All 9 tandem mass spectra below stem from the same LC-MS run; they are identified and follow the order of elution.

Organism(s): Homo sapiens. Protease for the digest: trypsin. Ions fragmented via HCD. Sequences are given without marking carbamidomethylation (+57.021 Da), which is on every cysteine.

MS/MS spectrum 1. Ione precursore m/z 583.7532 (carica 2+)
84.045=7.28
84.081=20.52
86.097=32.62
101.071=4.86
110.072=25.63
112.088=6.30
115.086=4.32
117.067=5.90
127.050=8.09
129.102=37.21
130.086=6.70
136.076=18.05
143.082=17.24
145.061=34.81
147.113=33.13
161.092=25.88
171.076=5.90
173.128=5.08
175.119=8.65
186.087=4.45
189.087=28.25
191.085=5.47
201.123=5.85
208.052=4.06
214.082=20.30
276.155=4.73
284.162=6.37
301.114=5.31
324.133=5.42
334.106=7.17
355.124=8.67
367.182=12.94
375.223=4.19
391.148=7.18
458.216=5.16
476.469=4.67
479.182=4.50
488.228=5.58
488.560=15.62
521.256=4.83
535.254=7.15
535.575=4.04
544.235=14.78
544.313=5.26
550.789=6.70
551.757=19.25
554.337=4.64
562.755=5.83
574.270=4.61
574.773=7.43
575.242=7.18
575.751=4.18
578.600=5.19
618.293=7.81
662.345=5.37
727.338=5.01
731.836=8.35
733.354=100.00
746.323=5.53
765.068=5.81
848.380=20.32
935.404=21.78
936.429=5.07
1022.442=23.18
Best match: (carb)-TSSDPTCVEK
ID confidence: 99%
Alternative assignments: none in contention
PTMs: carbamylation on the N-terminus; Calculated mass: 1165.4921 Da; Mass error: -0.2 ppm; Order taken from the database: P5-T6
Interpreted peaks:
- y_6, 733.35
- y_1-H2O, 129.10
- b_1, 145.06
- y_1, 147.11
- y_9, 1022.44
- y_8, 935.40
- Imm-K-NH3, 84.08
- y_7, 848.38
- b_2-H2O, 214.08
- y_6(2+), 367.18
- y_5-H2O, 618.29
- Imm-E-H2O, 84.05
- p-NH3(2+), 575.24
- y_4, 535.25
- y_1-NH3, 130.09
- a_1, 117.07
- b_3-H2O, 301.11
- y_2, 276.16
- y_3, 375.22

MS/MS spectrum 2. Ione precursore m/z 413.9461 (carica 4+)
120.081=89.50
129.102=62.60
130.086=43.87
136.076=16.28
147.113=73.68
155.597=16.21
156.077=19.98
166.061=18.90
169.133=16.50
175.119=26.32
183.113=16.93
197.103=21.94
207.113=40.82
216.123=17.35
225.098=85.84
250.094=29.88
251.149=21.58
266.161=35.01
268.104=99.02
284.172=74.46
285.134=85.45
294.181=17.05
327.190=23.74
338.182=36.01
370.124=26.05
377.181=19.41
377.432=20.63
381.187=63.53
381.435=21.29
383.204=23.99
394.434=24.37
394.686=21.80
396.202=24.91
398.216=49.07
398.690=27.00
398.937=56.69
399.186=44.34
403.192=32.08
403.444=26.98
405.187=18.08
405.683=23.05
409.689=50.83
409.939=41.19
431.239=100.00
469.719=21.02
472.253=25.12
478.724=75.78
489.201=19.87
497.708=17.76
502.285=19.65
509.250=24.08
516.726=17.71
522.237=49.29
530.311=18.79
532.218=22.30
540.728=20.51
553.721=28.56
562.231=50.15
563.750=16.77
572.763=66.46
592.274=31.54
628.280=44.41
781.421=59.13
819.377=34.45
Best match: (carb)-SHIQTSHCEVFHK
ID confidence: 99%
Alternative assignments: none in contention
PTMs: carbamylation on the N-terminus; Calculated mass: 1651.7525 Da; Mass error: +1.7 ppm; Order taken from the database: none
Interpreted peaks:
- y_3, 431.24
- b_2, 268.10
- Imm-F, 120.08
- internal SH, 225.10
- internal FH, 285.13
- y_7(2+), 478.72
- y_2, 284.17
- y_1, 147.11
- y_9(2+), 572.76
- b_3, 381.19
- y_1-H2O, 129.10
- p-NH3(4+), 409.69
- b_9(2+), 562.23
- y_8(2+), 522.24
- y_10-NH3(2+), 628.28
- y_1-NH3, 130.09
- p-NH3(4+) isotope, 409.94
- y_2-H2O, 266.16
- y_6, 819.38
- b_5-H2O, 592.27
- b_2-H2O, 250.09
- b_9-NH3(2+), 553.72
- b_4, 509.25
- internal SH-CO, 197.10
- internal HI, 251.15
- y_12(4+), 381.44
- y_7-H2O(2+), 469.72
- b_8-NH3(2+), 489.20
- y_4, 530.31
- b_8(2+), 497.71
- y_3(2+), 216.12
- y_9-H2O(2+), 563.75

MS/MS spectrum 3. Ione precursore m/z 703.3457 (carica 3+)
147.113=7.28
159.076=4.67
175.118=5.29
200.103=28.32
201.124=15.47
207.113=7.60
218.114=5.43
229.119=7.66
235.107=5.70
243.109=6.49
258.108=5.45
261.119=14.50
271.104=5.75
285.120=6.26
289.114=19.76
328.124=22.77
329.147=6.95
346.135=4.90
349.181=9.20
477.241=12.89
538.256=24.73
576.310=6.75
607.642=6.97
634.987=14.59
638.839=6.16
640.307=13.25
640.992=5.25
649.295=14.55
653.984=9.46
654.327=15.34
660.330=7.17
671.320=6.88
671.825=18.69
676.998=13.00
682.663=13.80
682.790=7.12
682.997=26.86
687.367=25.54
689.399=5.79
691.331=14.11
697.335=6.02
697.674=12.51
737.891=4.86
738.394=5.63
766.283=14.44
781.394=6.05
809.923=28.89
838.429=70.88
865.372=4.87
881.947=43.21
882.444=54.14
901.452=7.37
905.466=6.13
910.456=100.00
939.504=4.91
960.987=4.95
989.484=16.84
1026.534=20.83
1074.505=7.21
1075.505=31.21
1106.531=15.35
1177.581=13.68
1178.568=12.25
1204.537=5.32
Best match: (carb)-SGTGSGGSTPHISGPGPGRPSSK
ID confidence: 99%
Alternative assignments: none in contention
PTMs: carbamylation on the N-terminus; Calculated mass: 2107.0043 Da; Mass error: +5.2 ppm; Order taken from the database: G7-S8, H11-I12, G14-S22
Interpreted peaks:
- y_20(2+), 910.46
- y_18(2+), 838.43
- y_19(2+) isotope, 882.44
- y_19(2+), 881.95
- y_17(2+), 809.92
- y_14(2+), 687.37
- b_4-H2O, 328.12
- y_11, 1026.53
- b_3, 289.11
- y_22(2+), 989.48
- internal IS, 201.12
- a_3, 261.12
- p-NH3(3+), 697.67
- y_20-H2O(2+), 901.45
- y_1, 147.11
- y_13(2+), 638.84
- p-H2O(3+), 697.34
- b_3-H2O, 271.10
- y_15(2+) isotope, 738.39
- y_21(3+), 640.99
- y_21(2+), 960.99
- y_10, 939.50
- b_4, 346.14
- y_15(2+), 737.89
- internal GT, 159.08

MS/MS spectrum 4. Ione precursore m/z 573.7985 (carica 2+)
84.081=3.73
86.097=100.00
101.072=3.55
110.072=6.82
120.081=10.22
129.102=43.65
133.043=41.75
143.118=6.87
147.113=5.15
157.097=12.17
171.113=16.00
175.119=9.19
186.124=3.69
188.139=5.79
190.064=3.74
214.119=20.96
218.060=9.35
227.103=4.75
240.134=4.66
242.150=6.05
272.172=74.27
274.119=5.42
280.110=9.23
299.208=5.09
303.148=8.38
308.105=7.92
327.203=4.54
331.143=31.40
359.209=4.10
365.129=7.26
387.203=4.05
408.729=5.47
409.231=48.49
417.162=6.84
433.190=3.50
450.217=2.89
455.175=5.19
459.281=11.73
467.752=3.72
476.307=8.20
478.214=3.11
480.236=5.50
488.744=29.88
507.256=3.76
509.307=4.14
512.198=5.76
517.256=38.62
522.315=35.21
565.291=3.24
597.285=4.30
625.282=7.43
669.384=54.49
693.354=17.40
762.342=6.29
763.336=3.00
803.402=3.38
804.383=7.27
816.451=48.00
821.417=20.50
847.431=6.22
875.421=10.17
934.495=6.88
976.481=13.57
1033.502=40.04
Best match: IGCFFLHPR
ID confidence: 99%
Alternative assignments: none in contention
PTMs: only the fixed ones; Calculated mass: 1145.5804 Da; Mass error: +1.8 ppm; Order taken from the database: none
Interpreted peaks:
- Imm-L/I, 86.10
- y_2, 272.17
- y_5, 669.38
- y_3, 409.23
- y_6, 816.45
- Imm-C(cam), 133.04
- y_8, 1033.50
- y_8(2+), 517.26
- y_4, 522.32
- b_3, 331.14
- y_7(2+), 488.74
- b_2, 171.11
- y_7, 976.48
- Imm-F, 120.08
- b_7, 875.42
- internal GC, 218.06
- internal CF-CO, 280.11
- y_1, 175.12
- a_3, 303.15
- internal CF, 308.11
- b_5, 625.28
- internal GCF, 365.13
- a_2, 143.12
- Imm-H, 110.07
- a_7, 847.43
- internal GCFF, 512.20
- y_7-NH3(2+), 480.24
- y_6(2+), 408.73
- internal CFF, 455.18
- a_5, 597.29
- internal GC-CO, 190.06
- b_4, 478.21
- a_4, 450.22

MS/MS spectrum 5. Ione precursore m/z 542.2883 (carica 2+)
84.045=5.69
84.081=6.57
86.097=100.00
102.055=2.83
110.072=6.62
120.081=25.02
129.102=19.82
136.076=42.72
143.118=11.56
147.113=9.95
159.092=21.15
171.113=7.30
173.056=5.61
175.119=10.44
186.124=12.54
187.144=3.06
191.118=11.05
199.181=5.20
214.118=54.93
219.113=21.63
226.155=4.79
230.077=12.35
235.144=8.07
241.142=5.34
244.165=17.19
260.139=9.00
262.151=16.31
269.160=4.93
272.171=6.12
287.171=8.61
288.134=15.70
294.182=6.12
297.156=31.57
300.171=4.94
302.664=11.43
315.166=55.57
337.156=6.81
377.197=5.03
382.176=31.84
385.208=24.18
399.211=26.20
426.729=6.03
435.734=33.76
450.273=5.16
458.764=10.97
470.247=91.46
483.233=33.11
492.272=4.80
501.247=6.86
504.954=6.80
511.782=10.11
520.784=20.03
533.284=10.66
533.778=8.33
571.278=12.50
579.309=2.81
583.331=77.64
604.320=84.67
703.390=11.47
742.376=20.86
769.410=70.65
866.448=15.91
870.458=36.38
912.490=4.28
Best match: (carb)-GLTWIAHSR
ID confidence: 99%
Alternative assignments: none in contention
PTMs: carbamylation on the N-terminus; Calculated mass: 1082.5621 Da; Mass error: -0.1 ppm; Order taken from the database: none
Interpreted peaks:
- Imm-L/I, 86.10
- y_4, 470.25
- y_5, 583.33
- y_6, 769.41
- b_3, 315.17
- b_2, 214.12
- y_7, 870.46
- y_7(2+), 435.73
- b_4-H2O, 483.23
- b_3-H2O, 297.16
- y_3, 399.21
- y_6(2+), 385.21
- Imm-W, 159.09
- y_2, 262.15
- internal TW, 288.13
- a_2, 186.12
- p-H2O(2+), 533.28
- y_1, 175.12
- internal TW-CO, 260.14
- a_3, 287.17
- p-NH3(2+), 533.78
- b_4, 501.25
- Imm-H, 110.07
- y_7-H2O(2+), 426.73
- internal WI, 300.17
- y_8(2+), 492.27

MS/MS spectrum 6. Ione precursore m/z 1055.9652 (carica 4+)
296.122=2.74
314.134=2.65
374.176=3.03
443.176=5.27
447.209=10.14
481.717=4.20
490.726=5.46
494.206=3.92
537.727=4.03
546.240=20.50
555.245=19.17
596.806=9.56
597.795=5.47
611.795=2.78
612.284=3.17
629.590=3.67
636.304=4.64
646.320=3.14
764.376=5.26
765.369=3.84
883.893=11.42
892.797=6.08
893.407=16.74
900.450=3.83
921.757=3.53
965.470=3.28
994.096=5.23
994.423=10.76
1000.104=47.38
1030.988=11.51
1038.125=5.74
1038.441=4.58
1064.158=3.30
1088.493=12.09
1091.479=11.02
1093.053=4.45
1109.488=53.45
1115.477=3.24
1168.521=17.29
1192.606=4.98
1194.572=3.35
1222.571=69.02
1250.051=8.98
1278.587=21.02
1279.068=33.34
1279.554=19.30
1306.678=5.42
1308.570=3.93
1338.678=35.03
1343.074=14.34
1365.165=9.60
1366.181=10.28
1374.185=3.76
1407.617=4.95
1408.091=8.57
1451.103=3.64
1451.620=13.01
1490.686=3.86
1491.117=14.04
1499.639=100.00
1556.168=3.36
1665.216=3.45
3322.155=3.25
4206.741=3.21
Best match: LHEANAQESEIPSEEGYCDFNSRPNENSYCYQLLR as its M+1 isotope
ID confidence: 90%
Alternative assignments: none in contention
PTMs: only the fixed ones; Calculated mass: 4218.8284 Da; Order taken from the database: L1-A6, E15-G16, F20-R35
Interpreted peaks:
- y_24(2+), 1499.64
- b_11, 1222.57
- b_10, 1109.49
- y_24(3+), 1000.10
- b_10-H2O(2+), 546.24
- b_10(2+), 555.25
- y_18(2+), 1168.52
- b_8, 893.41
- y_21(2+), 1343.07
- y_24-NH3(2+), 1491.12
- y_17(2+), 1088.49
- y_16(2+), 1030.99
- b_10-H2O, 1091.48
- b_8(2+), 447.21
- y_19(2+), 1250.05
- b_9(2+), 490.73
- internal PSEE, 443.18
- b_7, 764.38
- y_22(2+), 1407.62
- b_6, 636.30
- b_9-H2O(2+), 481.72
- y_23(2+), 1451.10
- y_25(2+), 1556.17
- a_11, 1194.57
- b_7-NH3(2+), 374.18
- b_11(2+), 611.80
- internal PSE-H2O, 296.12
- internal PSE, 314.13

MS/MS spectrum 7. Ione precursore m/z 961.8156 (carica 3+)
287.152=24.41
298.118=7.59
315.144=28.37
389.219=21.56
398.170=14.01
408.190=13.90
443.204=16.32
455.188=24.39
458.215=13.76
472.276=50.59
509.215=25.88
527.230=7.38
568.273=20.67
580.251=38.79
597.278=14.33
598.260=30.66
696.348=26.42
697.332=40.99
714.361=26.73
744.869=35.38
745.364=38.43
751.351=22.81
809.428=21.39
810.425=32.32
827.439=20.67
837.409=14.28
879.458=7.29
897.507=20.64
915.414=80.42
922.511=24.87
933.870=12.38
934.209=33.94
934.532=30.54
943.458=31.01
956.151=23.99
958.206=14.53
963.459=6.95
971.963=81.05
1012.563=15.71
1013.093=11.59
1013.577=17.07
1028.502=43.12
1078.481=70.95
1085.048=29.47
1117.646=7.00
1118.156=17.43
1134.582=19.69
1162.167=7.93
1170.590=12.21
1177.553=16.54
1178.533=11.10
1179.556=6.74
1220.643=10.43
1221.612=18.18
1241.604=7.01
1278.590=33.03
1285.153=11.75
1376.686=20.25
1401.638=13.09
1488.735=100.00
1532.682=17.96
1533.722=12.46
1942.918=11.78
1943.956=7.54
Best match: QWQTAVIIGPDGQPLTVYPCHICTK as its M+1 isotope
ID confidence: 90%
Alternative assignments: none in contention
PTMs: only the fixed ones; Calculated mass: 2881.4255 Da; Order taken from the database: Q1-W2, T4-A5, P10-D11, G12-Q13, P19-I22, C23-K25
Interpreted peaks:
- y_12, 1488.74
- y_17(2+), 971.96
- y_7, 915.41
- y_8, 1078.48
- y_18(2+), 1028.50
- b_6-NH3, 697.33
- y_12(2+) isotope, 745.36
- y_12(2+), 744.87
- y_10, 1278.59
- b_7-NH3, 810.43
- y_16(2+), 943.46
- b_5-NH3, 598.26
- y_19(2+), 1085.05
- b_2, 315.14
- b_6, 714.36
- y_11(2+), 696.35
- b_8-H2O, 922.51
- a_2, 287.15
- b_7-H2O, 809.43
- b_7, 827.44
- b_13-H2O, 1376.69
- y_20(2+), 1134.58
- y_9, 1177.55
- b_3, 443.20
- b_5-H2O, 597.28
- y_14(2+), 837.41
- internal PDGQ, 398.17
- y_3, 408.19
- y_7(2+), 458.22
- y_17, 1942.92
- y_22(2+), 1220.64
- b_2-NH3, 298.12
- b_4-NH3, 527.23
- y_17-NH3(2+), 963.46

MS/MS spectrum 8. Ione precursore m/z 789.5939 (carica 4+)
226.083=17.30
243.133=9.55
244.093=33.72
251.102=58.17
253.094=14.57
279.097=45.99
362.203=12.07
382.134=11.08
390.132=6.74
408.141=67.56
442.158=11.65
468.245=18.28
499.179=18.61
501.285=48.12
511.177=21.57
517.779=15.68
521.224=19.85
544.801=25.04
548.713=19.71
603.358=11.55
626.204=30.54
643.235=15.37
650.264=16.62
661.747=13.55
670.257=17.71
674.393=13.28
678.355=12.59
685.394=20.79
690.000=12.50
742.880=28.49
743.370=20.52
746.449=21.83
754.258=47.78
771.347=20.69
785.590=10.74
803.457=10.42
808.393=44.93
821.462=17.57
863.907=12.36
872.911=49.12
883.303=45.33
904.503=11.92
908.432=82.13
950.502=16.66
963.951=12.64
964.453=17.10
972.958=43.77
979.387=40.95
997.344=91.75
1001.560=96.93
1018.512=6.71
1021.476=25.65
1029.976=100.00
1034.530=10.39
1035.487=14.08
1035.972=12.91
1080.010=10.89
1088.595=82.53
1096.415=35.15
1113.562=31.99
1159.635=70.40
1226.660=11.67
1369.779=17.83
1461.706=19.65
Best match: DHEEDQENVNEAEMEEIYEFAATQRK as its M+1 isotope
ID confidence: 90%
Alternative assignments: none in contention
PTMs: none; Calculated mass: 3153.3469 Da; Order taken from the database: D1-H2, A22-K26
Interpreted peaks:
- y_17(2+), 1029.98
- b_8, 997.34
- y_15(2+), 908.43
- y_14(2+), 872.91
- b_6, 754.26
- b_7, 883.30
- y_13(2+), 808.39
- y_16(2+), 972.96
- b_9, 1096.42
- internal DQ, 244.09
- y_9, 1113.56
- b_5, 626.20
- y_12(2+), 742.88
- y_17-NH3(2+), 1021.48
- b_4, 511.18
- b_9(2+), 548.71
- b_8(2+), 499.18
- b_11(2+), 670.26
- y_7, 821.46
- y_16-NH3(2+), 964.45
- y_8, 950.50
- b_2, 253.09
- b_11-NH3(2+), 661.75
- y_6, 674.39
- y_16-H2O(2+), 963.95
- y_11(2+), 678.36
- y_14-H2O(2+), 863.91
- y_10, 1226.66
- b_7(2+), 442.16
- y_5, 603.36
- b_3, 382.13
- y_7-H2O, 803.46
- internal EI, 243.13
- internal EME, 390.13

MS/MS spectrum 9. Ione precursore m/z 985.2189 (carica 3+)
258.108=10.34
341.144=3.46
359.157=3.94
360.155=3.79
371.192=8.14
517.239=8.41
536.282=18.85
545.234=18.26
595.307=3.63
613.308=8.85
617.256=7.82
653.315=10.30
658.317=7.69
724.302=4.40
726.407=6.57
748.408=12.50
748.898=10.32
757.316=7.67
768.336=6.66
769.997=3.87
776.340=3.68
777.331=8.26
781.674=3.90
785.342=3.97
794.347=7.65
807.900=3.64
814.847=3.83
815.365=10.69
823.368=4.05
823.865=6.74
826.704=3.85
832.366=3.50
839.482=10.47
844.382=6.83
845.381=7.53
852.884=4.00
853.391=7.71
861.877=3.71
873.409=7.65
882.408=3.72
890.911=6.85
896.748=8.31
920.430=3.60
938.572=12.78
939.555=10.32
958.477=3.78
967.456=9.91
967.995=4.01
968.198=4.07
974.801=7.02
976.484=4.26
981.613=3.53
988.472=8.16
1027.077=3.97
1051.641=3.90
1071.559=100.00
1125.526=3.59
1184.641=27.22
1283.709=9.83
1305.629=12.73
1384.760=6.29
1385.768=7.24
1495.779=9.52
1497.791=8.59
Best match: EQILELLVLEQFLTVLPGELQSWVR as its M+1 isotope
ID confidence: 85%
Alternative assignments: EQILELLVLEQ(deam)FLTVLPGELQSWVR 5%
PTMs: none; Calculated mass: 2951.6372 Da; Order taken from the database: E1-Q2, L4-L6, V8-L9, E10-L13, P17-R25
Interpreted peaks, assuming the first:
- y_9, 1071.56
- y_10, 1184.64
- y_9(2+), 536.28
- b_7, 839.48
- b_2, 258.11
- y_11, 1283.71
- b_3, 371.19
- y_12 isotope, 1385.77
- b_6, 726.41
- y_12, 1384.76
- b_9, 1051.64
- b_5-H2O, 595.31